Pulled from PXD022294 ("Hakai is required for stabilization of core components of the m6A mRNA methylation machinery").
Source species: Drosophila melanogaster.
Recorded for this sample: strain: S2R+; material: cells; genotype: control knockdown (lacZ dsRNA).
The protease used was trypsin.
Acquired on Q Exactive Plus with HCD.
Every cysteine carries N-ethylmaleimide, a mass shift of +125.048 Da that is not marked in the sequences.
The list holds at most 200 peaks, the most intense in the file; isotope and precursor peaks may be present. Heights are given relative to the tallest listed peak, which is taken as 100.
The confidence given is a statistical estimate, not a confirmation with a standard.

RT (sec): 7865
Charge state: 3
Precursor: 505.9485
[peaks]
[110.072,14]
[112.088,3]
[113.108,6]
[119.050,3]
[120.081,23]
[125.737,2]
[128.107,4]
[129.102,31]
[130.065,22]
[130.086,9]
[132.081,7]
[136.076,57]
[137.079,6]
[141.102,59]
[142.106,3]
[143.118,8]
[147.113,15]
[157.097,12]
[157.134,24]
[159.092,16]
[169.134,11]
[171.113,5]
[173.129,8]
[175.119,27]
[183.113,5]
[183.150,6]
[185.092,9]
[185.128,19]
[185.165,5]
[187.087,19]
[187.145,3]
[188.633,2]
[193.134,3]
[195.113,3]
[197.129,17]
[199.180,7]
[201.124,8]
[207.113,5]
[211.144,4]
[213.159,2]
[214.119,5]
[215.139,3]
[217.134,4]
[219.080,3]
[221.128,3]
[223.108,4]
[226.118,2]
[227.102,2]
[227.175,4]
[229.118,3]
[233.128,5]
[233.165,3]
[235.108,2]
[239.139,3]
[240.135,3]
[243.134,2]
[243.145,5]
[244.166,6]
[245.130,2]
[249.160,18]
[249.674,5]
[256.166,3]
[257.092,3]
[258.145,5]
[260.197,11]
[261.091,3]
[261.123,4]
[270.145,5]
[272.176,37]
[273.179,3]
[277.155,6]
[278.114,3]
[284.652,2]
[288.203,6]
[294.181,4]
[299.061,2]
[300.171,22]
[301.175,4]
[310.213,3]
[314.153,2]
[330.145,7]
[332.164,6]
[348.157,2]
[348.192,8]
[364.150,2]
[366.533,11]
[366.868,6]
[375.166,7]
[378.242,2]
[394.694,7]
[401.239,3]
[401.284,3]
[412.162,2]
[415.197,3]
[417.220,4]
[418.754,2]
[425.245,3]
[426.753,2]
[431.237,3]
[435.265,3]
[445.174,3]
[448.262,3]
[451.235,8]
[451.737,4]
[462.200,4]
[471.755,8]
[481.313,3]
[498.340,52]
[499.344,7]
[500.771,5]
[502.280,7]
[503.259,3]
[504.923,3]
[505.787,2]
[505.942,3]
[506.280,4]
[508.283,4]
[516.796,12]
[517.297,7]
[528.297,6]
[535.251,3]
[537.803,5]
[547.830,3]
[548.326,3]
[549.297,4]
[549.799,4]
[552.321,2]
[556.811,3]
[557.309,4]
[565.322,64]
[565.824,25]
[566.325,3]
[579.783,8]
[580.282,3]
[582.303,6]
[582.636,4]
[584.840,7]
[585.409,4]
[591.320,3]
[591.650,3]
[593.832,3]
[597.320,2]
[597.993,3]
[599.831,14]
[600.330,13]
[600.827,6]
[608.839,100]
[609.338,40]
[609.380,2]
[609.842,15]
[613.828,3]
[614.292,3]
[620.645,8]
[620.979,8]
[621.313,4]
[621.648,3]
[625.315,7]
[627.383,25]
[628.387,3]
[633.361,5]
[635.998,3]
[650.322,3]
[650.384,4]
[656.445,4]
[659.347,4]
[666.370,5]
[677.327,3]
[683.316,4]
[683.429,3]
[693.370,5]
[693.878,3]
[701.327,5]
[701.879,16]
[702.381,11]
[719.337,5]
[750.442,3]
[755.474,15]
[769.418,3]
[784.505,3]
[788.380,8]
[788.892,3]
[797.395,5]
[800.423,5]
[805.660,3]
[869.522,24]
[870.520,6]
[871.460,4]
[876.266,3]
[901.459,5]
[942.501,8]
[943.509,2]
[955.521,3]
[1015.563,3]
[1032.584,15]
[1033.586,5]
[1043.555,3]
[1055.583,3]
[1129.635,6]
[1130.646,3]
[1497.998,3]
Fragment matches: 175.119 (y_1 +R), 288.203 (y_2 +L), 401.284 (y_3 +L), 498.340 (y_4 +P), 249.674 (y_4^2), 627.383 (y_5 +E), 755.474 (y_6 +K), 378.242 (y_6^2), 869.522 (y_7 +N), 435.265 (y_7^2), 1032.584 (y_8 +Y), 516.796 (y_8^2), 1129.635 (y_9 +P), 565.322 (y_9^2), 608.839 (y_10^2 +S), 701.879 (y_11^2 +W), 300.171 (b_2 +LW), 481.313 (y_4-NH3), 426.753 (y_7-NH3^2), 1015.563 (y_8-NH3), 508.283 (y_8-NH3^2), 556.811 (y_9-NH3^2), 599.831 (y_10-H2O^2), 693.370 (y_11-NH3^2), 272.176 (a_2), 157.097 (internal-SP-CO), 183.150 (internal-PL-CO), 185.092 (internal-SP), 199.180 (internal-LL-CO), 211.144 (internal-PL), 227.102 (internal-EP), 227.175 (internal-LL), 233.128 (internal-PY-CO), 240.135 (internal-KE-H2O), 243.145 (internal-NK), 258.145 (internal-KE), 261.123 (internal-PY), 278.114 (internal-YN), 330.145 (internal-SPY-H2O), 348.157 (internal-SPY), 375.166 (internal-PYN), 462.200 (internal-SPYN), 503.259 (internal-PYNK), 535.251 (internal-YNKE), 112.088 (imm R-NH3), 136.076 (imm Y), 159.092 (imm W), 137.079 (imm Y isotope), 273.179 (a_2 isotope), 301.175 (b_2 isotope), 499.344 (y_4 isotope), 517.297 (y_8^2 isotope), 565.824 (y_9^2 isotope), 566.325 (y_9^2 2nd isotope), 600.330 (y_10-H2O^2 isotope), 600.827 (y_10-H2O^2 2nd isotope), 609.338 (y_10^2 isotope), 609.842 (y_10^2 2nd isotope), 628.387 (y_5 isotope), 693.878 (y_11-NH3^2 isotope), 702.381 (y_11^2 isotope), 870.520 (y_7 isotope), 1033.586 (y_8 isotope), 1130.646 (y_9 isotope)
Candidates:
1) LWSPYNKEPLLR - 99%
Modifications: none | Elemental formula: C72H110N18O18 | Precursor error: -0.6 ppm | Backbone bonds with an ion: 11 of 11 | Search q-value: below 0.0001 | Protein match: Connector of kinase to AP-1, isoform E (Cka, D3DML3) | Location: 564-575 | Taxon: Drosophila melanogaster | Neutral mass: 1514.824 Da